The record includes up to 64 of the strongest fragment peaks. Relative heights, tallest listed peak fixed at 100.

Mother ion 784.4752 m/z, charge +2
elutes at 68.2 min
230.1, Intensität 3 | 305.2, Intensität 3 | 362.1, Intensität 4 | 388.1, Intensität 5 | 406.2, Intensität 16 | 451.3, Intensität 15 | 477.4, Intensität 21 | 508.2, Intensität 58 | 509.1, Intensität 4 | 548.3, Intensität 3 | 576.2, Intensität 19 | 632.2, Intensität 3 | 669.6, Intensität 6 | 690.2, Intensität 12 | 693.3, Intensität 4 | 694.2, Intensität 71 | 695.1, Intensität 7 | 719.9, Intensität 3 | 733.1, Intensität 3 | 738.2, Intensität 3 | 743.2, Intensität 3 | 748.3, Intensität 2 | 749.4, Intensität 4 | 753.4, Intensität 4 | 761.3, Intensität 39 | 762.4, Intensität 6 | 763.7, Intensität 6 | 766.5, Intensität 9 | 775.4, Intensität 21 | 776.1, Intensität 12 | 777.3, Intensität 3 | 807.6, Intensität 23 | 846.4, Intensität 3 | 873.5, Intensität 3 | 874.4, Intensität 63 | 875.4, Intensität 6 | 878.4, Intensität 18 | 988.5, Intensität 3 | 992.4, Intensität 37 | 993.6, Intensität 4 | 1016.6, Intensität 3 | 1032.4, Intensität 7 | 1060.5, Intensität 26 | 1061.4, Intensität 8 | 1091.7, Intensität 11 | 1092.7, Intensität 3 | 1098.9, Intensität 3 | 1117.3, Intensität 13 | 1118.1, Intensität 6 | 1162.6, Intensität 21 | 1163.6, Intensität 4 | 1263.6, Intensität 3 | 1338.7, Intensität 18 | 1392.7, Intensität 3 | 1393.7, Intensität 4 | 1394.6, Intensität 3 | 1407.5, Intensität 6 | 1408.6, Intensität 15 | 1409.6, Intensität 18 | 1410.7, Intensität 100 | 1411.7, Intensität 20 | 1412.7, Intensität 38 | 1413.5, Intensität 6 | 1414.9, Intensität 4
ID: [TMTpro]-TAVNALWGK[TMTpro] 0.99
Modified residues: a TMTpro tag on the N-terminus and a TMTpro tag on K9 | Elemental formula: C60[13C]14H120N14[15N]4O18 | Calculated monoisotopic mass: 1566.9379 Da | Mass error: -1.3 ppm | Matched intensity: 62% | Cleavages seen: 8 of 8 | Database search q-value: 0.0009 | Protein match: Hemoglobin subunit delta (HBD, P02042) | Location: 10-18 | Precursor neutral mass: 1566.936 Da
Assigned peaks: 406.2: b1 | 451.3: y1 | 477.4: b2 | 508.2: y2 | 509.1: y2 M+1 | 548.3: a3 | 576.2: b3 | 690.2: b4 | 694.2: y3 | 695.1: y3 M+1 | 743.2: b5-H2O | 761.3: b5 | 762.4: b5 M+1 | 775.4: p-H2O(2+) | 807.6: y4 | 846.4: a6 | 874.4: b6 | 875.4: b6 M+1 | 878.4: y5 | 992.4: y6 | 993.6: y6 M+1 | 1032.4: a7 | 1060.5: b7 | 1061.4: b7 M+1 | 1091.7: y7 | 1092.7: y7 M+1 | 1117.3: b8 | 1162.6: y8 | 1163.6: y8 M+1

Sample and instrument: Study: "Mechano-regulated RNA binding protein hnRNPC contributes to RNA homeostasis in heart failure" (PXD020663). The sample under study is from Homo sapiens. The protein sample was treated with trypsin for digestion. Recorded with CID fragmentation (instrument: Orbitrap Fusion Lumos). Fragment m/z values are accurate only to about 0.5.